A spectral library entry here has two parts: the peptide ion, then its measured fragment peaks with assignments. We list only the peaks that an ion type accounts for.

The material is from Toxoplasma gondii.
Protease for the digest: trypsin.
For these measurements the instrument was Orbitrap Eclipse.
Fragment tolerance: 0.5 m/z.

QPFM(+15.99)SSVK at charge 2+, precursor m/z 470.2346
101.11 5 a1+
120.10 79 imm. F
129.12 35 y1-H2O+
130.12 39 y1-NH3+
147.08 60 y1+
208.17 21 b2-H2O+
209.14 38 b2-NH3+
246.24 17 y2+
333.28 13 y3+
355.30 4 b3-H2O+
356.24 12 b3-NH3+
402.32 12 y4-H2O+
406.46 14 y7++
420.32 58 y4+
421.28 14 y4+ M+1
461.45 100 p-H2O++
503.32 31 b4-NH3+
504.30 11 b4-NH3+ M+1
567.37 29 y5+
568.36 8 y5+ M+1
676.38 16 b6-H2O+
714.47 31 y6+
715.46 11 y6+ M+1
775.42 11 b7-H2O+
Posterior probability: 99%

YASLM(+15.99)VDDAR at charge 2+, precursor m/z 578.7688
86.05 70 imm. L/I
175.30 40 y1+
207.13 100 a2+
235.09 57 b2+
246.17 63 y2+
304.21 23 b3-H2O+
322.08 27 b3+
361.41 48 y3+ or y6++
476.20 30 y4+
570.09 44 p-H2O++
575.31 61 y5+
576.22 27 y5+ M+1
722.38 77 y6+
723.45 20 y6+ M+1
835.49 22 y7+
922.48 46 y8+
923.50 31 y8+ M+1
Posterior probability: 99%

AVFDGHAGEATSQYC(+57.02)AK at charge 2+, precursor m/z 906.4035
110.10 69 imm. H
136.01 48 imm. Y
143.07 36 a2+
147.08 43 y1+
218.13 36 y2+
378.27 80 y3+
541.32 66 y4+
609.37 44 b6-H2O+
627.34 100 b6+
698.38 44 b7+
821.65 68 y15++
857.37 62 y7+
884.54 57 b9+
885.44 42 b9+ M+1
897.78 92 p-H2O++
928.45 58 y8+
1114.64 89 y10+
1115.55 73 y10+ M+1
1185.65 67 y11+
1271.66 46 b13+
Posterior probability: 99%